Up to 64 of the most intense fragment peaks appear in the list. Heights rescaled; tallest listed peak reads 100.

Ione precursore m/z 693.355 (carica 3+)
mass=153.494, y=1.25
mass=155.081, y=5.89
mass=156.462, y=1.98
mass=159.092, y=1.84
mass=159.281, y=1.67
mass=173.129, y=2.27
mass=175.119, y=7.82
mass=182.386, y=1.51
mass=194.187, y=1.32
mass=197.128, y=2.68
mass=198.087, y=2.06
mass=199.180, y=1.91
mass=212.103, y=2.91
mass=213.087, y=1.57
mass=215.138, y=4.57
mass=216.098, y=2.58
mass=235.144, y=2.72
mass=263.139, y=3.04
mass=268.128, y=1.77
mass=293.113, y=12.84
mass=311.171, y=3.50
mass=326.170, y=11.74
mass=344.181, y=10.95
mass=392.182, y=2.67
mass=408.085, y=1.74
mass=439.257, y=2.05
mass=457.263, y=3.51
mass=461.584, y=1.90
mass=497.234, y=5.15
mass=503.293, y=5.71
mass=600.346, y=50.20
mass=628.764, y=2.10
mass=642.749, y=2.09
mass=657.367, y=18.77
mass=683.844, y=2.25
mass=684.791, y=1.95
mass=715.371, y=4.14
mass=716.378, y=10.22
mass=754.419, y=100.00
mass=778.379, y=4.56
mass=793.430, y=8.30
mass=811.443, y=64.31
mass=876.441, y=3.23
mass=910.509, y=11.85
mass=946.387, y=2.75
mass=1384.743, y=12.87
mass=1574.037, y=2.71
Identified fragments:
mz,ion
155.081,GP internal
175.119,y1
197.128,IT-H2O internal
198.087,b3-H2O
212.103,GPG internal
215.138,IT internal
216.098,b3
235.144,VY-CO internal
263.139,VY internal
293.113,YE internal
311.171,b4-H2O
392.182,VYE internal
497.234,b6-H2O
503.293,y5
600.346,y6
657.367,y7
754.419,y8
793.430,y9-H2O
811.443,y9
876.441,b9
910.509,y10
Best candidate: AGSLADVYVYEVGPGPGGITR (probable, 90%)
Mods: none
Formula: C93H144N24O30
Bonds covered: 9 of 20
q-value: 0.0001
Protein match: Dimethyladenosine transferase 1, mitochondrial (Tfb1m, Q8JZM0)
Position in protein: 51-71

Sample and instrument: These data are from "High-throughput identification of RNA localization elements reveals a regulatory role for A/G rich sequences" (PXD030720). The sample was prepared from Mus musculus. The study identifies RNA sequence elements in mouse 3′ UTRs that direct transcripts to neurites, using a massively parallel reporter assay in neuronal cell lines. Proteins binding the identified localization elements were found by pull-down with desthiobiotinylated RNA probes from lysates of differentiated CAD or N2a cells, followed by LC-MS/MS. Conditions of this sample: material: RNA pull-down eluate from differentiated neuronal cell lysate; extract: desthiobiotinylated RNA affinity purification. Proteins were proteolysed with trypsin. The data come from Q Exactive HF. Note that fragments of known charge are reported as if singly charged.